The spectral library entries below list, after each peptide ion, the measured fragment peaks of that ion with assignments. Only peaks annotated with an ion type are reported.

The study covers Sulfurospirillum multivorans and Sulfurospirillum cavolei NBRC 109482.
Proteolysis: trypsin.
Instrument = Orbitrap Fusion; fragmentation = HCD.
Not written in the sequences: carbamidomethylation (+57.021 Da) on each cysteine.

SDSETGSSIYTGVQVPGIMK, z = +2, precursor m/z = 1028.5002
1536.811 : 6 (y15)
1479.788 : 4 (y14)
1392.757 : 8 (y13)
1305.725 : 8 (y12)
1192.640 : 33 (y11)
928.529 : 17 (y9)
871.508 : 4 (y8)
846.348 : 7 (b9-H2O)
772.440 : 9 (y7)
755.412 : 3 (y7-NH3)
733.264 : 7 (b8-H2O)
664.243 : 4 (b7)
646.232 : 5 (b7-H2O)
644.380 : 12 (y6)
577.210 : 3 (b6)
559.200 : 4 (b6-H2O)
545.312 : 100 (y5)
520.189 : 3 (b5)
502.178 : 4 (b5-H2O)
448.259 : 3 (y4)
419.141 : 4 (b4)
401.130 : 6 (b4-H2O)
399.206 : 5 (int. PGIM)
318.129 : 3 (int. SET)
290.098 : 5 (b3)
278.153 : 10 (y2)
268.165 : 5 (int. PGI)
217.082 : 4 (int. SE)
203.066 : 3 (b2)
199.071 : 3 (int. SE-H2O)
147.113 : 4 (y1)
129.102 : 3 (y1-H2O)
Match confidence: 99%